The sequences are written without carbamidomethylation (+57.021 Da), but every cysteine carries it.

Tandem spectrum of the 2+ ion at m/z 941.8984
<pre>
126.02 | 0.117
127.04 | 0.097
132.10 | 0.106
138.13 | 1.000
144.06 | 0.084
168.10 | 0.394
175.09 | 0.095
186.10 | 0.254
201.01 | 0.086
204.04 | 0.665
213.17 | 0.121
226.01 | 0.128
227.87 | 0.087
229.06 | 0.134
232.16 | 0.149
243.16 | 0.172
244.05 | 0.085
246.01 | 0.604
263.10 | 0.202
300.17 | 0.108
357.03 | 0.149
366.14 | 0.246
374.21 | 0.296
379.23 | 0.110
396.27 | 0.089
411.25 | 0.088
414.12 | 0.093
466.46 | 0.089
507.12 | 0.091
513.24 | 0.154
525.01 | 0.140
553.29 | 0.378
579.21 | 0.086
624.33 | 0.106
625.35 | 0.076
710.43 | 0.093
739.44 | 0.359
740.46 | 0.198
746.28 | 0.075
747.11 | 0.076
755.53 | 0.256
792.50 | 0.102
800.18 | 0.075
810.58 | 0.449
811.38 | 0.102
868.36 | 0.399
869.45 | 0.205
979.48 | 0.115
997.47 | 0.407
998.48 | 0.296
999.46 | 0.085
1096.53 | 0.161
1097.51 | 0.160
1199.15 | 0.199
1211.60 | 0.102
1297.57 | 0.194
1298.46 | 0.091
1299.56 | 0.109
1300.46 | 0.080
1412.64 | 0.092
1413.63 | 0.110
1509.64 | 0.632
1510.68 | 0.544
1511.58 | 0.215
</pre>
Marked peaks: 175.09: y1 | 229.06: b2-NH3 | 232.16: y2 | 246.01: b2 | 374.21: b3 | 379.23: y3 | 553.29: y5 | 739.44: y7 | 740.46: y7 isotope | 746.28: y14-H2O++ | 747.11: y14-NH3++ | 755.53: y14++ | 810.58: y15-H2O++ | 868.36: y8 | 869.45: y8 isotope | 997.47: y9 | 998.48: y9 isotope | 1096.53: y10 | 1297.57: y12 | 1298.46: y12 isotope | 1412.64: y13 | 1509.64: y14 | 1510.68: y14 isotope
Ranked matches:
1) MNQPDSNVEEGESSFGR (99%)
Mods: none
Formula: C75H115N23O32S
Theoretical neutral mass: 1881.7799 Da
Intensity explained: 48%
Bond coverage: 12 of 16
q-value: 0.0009
Species: Sus scrofa
Precursor neutral mass: 1881.782 Da

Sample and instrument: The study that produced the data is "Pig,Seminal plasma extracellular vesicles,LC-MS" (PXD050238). This one is from Sus scrofa domesticus. Proteins were cut into peptides with trypsin. Spectra were recorded on Orbitrap Fusion using HCD fragmentation. Low-resolution MS/MS; allow 0.5 m/z on fragment masses.